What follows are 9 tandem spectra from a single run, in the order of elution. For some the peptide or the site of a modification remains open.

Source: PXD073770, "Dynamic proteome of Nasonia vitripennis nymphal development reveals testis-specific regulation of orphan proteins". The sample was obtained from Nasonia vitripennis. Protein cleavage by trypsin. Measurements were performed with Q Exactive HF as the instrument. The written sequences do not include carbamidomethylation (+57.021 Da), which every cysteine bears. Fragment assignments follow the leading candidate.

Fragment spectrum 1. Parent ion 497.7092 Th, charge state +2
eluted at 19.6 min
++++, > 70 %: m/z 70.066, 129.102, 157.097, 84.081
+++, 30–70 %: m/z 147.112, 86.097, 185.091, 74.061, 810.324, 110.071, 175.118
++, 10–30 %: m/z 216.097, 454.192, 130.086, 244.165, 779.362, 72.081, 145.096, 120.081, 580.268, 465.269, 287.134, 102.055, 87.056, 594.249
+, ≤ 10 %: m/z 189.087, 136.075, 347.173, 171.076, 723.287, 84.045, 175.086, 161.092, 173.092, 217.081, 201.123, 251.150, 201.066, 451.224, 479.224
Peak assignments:
mz,ion
147.112,y1
479.224,y3
594.249,y4
723.287,y5
810.324,y6
454.192,y7²⁺
185.091,b2
129.102,y1-H2O
130.086,y1-NH3
347.173,y2-H2O
157.097,a2
70.066,Imm-P
84.045,Imm-E-H2O
84.081,Imm-K-NH3
87.056,Imm-N
102.055,Imm-E
Candidate: SPSEDNW(diox)K, very likely
Theoretical neutral mass: 993.4040 Da | Bond coverage: 6 of 7 | Organism: Nasonia vitripennis | Observed mass: 993.404 Da | Residues the ladder does not order: N6-W7

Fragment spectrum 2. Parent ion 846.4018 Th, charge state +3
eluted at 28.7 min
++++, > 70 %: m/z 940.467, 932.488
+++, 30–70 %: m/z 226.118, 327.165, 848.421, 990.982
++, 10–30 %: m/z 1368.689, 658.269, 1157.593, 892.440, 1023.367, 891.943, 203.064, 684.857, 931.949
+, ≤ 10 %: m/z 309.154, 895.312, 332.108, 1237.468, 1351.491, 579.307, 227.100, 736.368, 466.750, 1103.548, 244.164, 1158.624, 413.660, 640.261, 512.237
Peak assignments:
mz,ion
244.164,y2
932.488,y8
466.750,y8²⁺
1157.593,y10
579.307,y10²⁺
1368.689,y12
684.857,y12²⁺
848.421,y15²⁺
891.943,y16²⁺
940.467,y17²⁺
990.982,y18²⁺
1103.548,y20²⁺
203.064,b2
332.108,b3
658.269,b6
931.949,y17-NH3²⁺
640.261,b6-H2O
226.118,int(PQ)
227.100,int(EP)
309.154,int(PNP)
327.165,int(PQT)
512.237,int(PSPET)
892.440,y16²⁺ 13C
Candidate: SDEPQTPSPETPNPQPQHQPTPK, very likely
Theoretical neutral mass: 2536.1830 Da | Bond coverage: 10 of 22 | Organism: Nasonia vitripennis | Observed mass: 2536.184 Da | Residues the ladder does not order: S1-D2, P4-Q5, P9-T11, P12-N13, P14-Q15, P16-T21, P22-K23

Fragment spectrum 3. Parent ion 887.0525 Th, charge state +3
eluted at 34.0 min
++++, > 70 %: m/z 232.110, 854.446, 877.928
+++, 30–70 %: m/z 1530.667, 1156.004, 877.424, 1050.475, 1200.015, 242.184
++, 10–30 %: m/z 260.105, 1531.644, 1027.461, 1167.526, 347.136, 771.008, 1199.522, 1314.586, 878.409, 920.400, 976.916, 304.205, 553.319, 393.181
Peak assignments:
mz,ion
553.319,y4
920.400,y15²⁺
1027.461,y17²⁺
1156.004,y19²⁺
771.008,y19³⁺
1199.522,y20²⁺
260.105,b2
347.136,b3
232.110,a2
1200.015,y20²⁺ 13C
Candidate: CVSPCTLDTCGQNSQCHVQLHR with an M+2 precursor, toss-up
Observed mass: 2658.136 Da (M+2 peak)

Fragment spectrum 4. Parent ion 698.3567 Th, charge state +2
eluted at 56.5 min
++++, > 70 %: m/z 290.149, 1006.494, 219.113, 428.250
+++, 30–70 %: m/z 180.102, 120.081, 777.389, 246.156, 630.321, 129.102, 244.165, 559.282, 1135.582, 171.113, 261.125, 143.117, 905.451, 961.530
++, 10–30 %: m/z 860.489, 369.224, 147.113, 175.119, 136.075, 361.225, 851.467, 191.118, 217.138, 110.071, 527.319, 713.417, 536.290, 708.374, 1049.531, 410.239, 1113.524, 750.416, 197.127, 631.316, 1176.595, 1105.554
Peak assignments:
mz,ion
175.119,y1
246.156,y2
559.282,y5
630.321,y6
777.389,y7
905.451,y8
1006.494,y9
1105.554,y10
1176.595,y11
219.113,b2
290.149,b3
191.118,a2
143.117,int(AV-CO)
171.113,int(AV)
120.081,Imm-F
Candidate: FAAVTQFAPTDAR with an M+1 precursor, near certain
Theoretical neutral mass: 1393.6990 Da | Bond coverage: 9 of 12 | Observed mass: 1394.699 Da (M+1 peak) | Residues the ladder does not order: F1-A2, P9-D11

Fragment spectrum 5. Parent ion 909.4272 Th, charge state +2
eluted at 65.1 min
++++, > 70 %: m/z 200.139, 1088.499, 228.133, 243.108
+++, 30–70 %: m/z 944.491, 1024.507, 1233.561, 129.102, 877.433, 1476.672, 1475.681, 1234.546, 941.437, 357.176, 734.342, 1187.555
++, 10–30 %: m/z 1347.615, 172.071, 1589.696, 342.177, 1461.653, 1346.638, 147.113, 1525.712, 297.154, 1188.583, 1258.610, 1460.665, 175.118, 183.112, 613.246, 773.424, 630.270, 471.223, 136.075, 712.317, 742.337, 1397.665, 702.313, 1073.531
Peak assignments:
mz,ion
147.113,y1
742.337,y6
941.437,y8
471.223,y8²⁺
1088.499,y9
1187.555,y10
1258.610,y11
1460.665,y13
1589.696,y14
228.133,b2
357.176,b3
630.270,b6
129.102,y1-H2O
877.433,y8-CH4SO
1024.507,y9-CH4SO
1525.712,y14-CH4SO
613.246,b6-NH3
712.317,b7-NH3
200.139,a2
136.075,Imm-Y
Candidate: NLESDAVFAQM(ox)ADYVK with an M+1 precursor, near certain
Theoretical neutral mass: 1815.8349 Da | Bond coverage: 8 of 15 | Organism: Nasonia vitripennis | Observed mass: 1816.840 Da (M+1 peak) | Residues the ladder does not order: N1-L2, S4-D5, A9-Q10, M11-V15

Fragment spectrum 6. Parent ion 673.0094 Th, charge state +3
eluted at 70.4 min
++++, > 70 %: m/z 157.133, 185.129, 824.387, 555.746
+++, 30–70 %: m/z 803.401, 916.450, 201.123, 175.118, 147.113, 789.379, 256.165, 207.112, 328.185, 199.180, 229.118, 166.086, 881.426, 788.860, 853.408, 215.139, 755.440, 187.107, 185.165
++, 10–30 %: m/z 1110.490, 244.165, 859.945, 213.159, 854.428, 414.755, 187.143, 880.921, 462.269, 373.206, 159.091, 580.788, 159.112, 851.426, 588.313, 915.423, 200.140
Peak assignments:
mz,ion
175.118,y1
414.755,y7²⁺
788.860,y13²⁺
824.387,y14²⁺
880.921,y15²⁺
916.450,y16²⁺
185.129,b2
256.165,b3
157.133,a2
881.426,y15²⁺ 13C
Candidate: ALAIAMEEDEDGLIDRVR with an M+1 precursor, very likely
Theoretical neutral mass: 2014.9994 Da | Bond coverage: 6 of 17 | Organism: Nasonia vitripennis | Observed mass: 2016.006 Da (M+1 peak) | Residues the ladder does not order: A1-L2, M6-D11, G12-V17

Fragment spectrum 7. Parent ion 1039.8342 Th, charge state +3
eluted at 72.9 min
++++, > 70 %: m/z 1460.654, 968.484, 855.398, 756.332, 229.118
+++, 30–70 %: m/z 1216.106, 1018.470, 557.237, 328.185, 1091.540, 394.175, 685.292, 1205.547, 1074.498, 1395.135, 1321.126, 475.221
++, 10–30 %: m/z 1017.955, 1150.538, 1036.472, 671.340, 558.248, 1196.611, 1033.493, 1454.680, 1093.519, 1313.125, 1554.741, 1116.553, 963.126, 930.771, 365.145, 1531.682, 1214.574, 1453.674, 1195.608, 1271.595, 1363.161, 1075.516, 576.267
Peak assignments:
mz,ion
394.175,y3
557.237,y4
685.292,y5
756.332,y6
855.398,y7
968.484,y8
1195.608,y10
1453.674,y12
1554.741,y13
1036.472,y17²⁺
1321.126,y22²⁺
963.126,y24³⁺
229.118,b2
328.185,b3
475.221,b4
576.267,b5
1017.955,b17²⁺
1074.498,b18²⁺
1216.106,b21²⁺
1205.547,y20-NH3²⁺
558.248,b5-H2O
671.340,b6-H2O
1271.595,b22-NH3²⁺
1033.493,precursor-NH3³⁺
1196.611,y10 13C
1454.680,y12 13C
Candidate: DIVM(ox)TLQNIHNEHTEENIIVAQYCSK with an M+2 precursor, near certain
Theoretical neutral mass: 3114.4750 Da | Bond coverage: 15 of 25 | Organism: Nasonia vitripennis | Observed mass: 3116.481 Da (M+2 peak) | Residues the ladder does not order: D1-I2, L6-I9, H10-H13, C24-K26

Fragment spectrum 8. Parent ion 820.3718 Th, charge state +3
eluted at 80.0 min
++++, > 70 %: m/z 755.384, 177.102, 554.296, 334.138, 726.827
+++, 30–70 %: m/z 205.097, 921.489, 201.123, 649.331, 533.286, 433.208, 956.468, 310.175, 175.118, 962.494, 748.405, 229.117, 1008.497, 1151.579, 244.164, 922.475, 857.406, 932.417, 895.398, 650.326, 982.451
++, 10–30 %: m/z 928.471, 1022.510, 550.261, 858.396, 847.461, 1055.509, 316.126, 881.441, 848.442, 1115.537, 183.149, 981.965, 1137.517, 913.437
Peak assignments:
mz,ion
550.261,y4
649.331,y5
748.405,y6
205.097,b2
334.138,b3
433.208,b4
847.461,y7-CH4SO
1137.517,y9-H2O
316.126,b3-H2O
177.102,a2
Candidate: GFEVVYMTEPIDEYVVQQM(ox)K with a potassium ion in place of a proton (+37.956 Da); the site is not settled, toss-up
Observed mass: 2458.094 Da

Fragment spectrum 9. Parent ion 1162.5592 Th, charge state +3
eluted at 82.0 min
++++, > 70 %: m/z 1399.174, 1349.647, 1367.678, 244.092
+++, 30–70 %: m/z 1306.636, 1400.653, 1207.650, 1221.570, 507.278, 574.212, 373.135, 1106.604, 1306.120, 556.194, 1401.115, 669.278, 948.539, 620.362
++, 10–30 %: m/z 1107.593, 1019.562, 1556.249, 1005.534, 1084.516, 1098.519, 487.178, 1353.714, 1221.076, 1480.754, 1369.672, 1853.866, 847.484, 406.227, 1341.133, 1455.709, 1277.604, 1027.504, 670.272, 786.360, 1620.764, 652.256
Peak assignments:
mz,ion
406.227,y4
507.278,y5
620.362,y6
847.484,y8
948.539,y9
1019.562,y10
1106.604,y11
1207.650,y12
1367.678,y13
1480.754,y14
1853.866,y17
1084.516,y20²⁺
1221.076,y22²⁺
1277.604,y23²⁺
1306.120,y24²⁺
1349.647,y25²⁺
1399.174,y26²⁺
1455.709,y27²⁺
1556.249,y29²⁺
1620.764,y30²⁺
244.092,b2
373.135,b3
487.178,b4
574.212,b5
786.360,b7
1341.133,y25-NH3²⁺
556.194,b5-H2O
669.278,b6-H2O
670.272,b6-NH3
1221.570,y22²⁺ 13C
Candidate: NEENSIVSGLCIDAKEDEICTSATNLITSATK with an M+2 precursor, near certain
Theoretical neutral mass: 3482.6393 Da | Bond coverage: 21 of 31 | Organism: Nasonia vitripennis | Observed mass: 3484.656 Da (M+2 peak) | Residues the ladder does not order: N1-E2, C11-I12, D13-K15, E16-E18, N25-L26, S29-K32